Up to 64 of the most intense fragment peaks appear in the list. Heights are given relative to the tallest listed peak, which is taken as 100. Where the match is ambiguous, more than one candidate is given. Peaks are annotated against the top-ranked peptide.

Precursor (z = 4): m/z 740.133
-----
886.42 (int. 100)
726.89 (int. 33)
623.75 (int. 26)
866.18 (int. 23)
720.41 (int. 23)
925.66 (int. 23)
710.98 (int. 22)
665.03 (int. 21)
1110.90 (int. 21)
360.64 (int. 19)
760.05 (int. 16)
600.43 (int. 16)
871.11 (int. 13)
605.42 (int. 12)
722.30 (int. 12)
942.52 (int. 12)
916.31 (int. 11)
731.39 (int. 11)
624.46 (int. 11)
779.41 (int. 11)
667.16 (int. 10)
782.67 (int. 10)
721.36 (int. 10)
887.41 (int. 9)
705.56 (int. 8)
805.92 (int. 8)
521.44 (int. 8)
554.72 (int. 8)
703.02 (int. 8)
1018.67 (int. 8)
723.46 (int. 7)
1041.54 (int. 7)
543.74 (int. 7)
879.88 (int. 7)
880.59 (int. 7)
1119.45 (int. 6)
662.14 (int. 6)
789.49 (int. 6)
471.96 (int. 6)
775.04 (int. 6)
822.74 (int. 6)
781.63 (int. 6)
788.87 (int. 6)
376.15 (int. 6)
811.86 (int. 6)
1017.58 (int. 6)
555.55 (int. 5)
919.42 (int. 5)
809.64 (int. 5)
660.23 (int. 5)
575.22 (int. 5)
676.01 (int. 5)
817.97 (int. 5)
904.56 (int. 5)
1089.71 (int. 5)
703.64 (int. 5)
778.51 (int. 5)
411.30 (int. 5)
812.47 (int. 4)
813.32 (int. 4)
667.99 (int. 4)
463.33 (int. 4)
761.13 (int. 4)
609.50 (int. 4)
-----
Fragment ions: y1 +K[TMT6plex] = 376.15, y2 +S = 463.33, y4 +PC[Carbamidomethyl] = 720.41, y4^2+ = 360.64, y8^2+ = 554.72, y11^2+ +SLT = 705.56, y14^2+ +DES = 871.11, b5 = 789.49, b7 +DL = 1017.58, b11^2+ = 731.39, b12^2+ +S = 775.04, b15^2+ +SLT = 925.66, b6-H2O = 886.42, b14-H2O^2+ = 866.18, y9^2+ or y3-H2O = 605.42, y4 13C = 721.36, b6-H2O 13C = 887.41
Best hit: [TMT6plex]-LFEAVDLSIDESSLTGETTPC[Carbamidomethyl]SK[TMT6plex]
Chance of being right: 0.99
Modifications: a TMT 6/10/11-plex tag on the N-terminus, carbamidomethylation on C21 and a TMT 6/10/11-plex tag on K23
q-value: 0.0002
Protein: Calcium-transporting ATPase type 2C member 1 (ATP2C1, P98194)
Species: Homo sapiens
Measured neutral mass: 2956.503 Da
Order not shown by the fragments: L1-V5, D6-L7, S8-I9, D10-E11, S13-T15, G16-T19, P20-C21

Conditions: The sample derives from Homo sapiens. Recorded for this sample: fraction: 5. The enzyme used for digestion was trypsin. Tandem mass spectra were obtained on Orbitrap Fusion Lumos by means of CID fragmentation. Fragment masses are of low resolution, good to about 0.5 m/z.